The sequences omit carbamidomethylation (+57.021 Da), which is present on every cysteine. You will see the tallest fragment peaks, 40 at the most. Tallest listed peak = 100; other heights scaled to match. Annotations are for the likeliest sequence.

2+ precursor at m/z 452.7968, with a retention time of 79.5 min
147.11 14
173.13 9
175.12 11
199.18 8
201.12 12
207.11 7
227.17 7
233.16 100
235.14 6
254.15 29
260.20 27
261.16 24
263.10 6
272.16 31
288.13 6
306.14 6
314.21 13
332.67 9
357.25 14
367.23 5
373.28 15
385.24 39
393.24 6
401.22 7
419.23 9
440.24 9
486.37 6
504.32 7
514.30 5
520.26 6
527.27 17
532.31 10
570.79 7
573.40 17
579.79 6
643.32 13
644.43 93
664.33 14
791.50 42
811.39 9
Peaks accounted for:
* 147.11 = y1+
* 260.20 = y2+
* 373.28 = y3+
* 486.37 = y4+
* 573.40 = y5+
* 644.43 = y6+
* 791.50 = y7+
* 261.16 = b2+
* 419.23 = b4+
* 532.31 = b5+
* 314.21 = y6-NH3++
* 401.22 = b4-H2O+
* 514.30 = b5-H2O+
* 233.16 = a2+
* 504.32 = a5+
* 173.13 = int(SL-CO)
* 199.18 = int(LL-CO)
* 201.12 = int(SL)
* 227.17 = int(LL)
* 254.15 = int(ASL-H2O)
* 272.16 = int(ASL)
* 288.13 = int(FAS-H2O)
* 306.14 = int(FAS)
* 385.24 = int(ASLL)
Sequences that fit:
- LFASLLIK, 0.98
Calculated monoisotopic mass: 903.5793 Da | Mass error: -0.3 ppm | Bonds covered: 7 of 7 | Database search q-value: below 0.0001 | Neutral mass: 903.579 Da
Likely interfering peptide: VYADGIFDLFHSGHAR, charge 4, m/z 451.98; its peaks: y1+ 175.12, y4+ 440.24, y5+ 527.27, y6+ 664.33, y7+ 811.39

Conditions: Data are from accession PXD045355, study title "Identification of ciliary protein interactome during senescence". The sample derives from Homo sapiens. Recorded for this sample: strain: RPTEC/TERT1; material: renal proximal tubular epithelial cells; genotype: APEX2 only; extract: streptavidin enrichment of biotinylated proteins. Digestion enzyme: trypsin. The mass spectrometer used for acquisition was Q Exactive.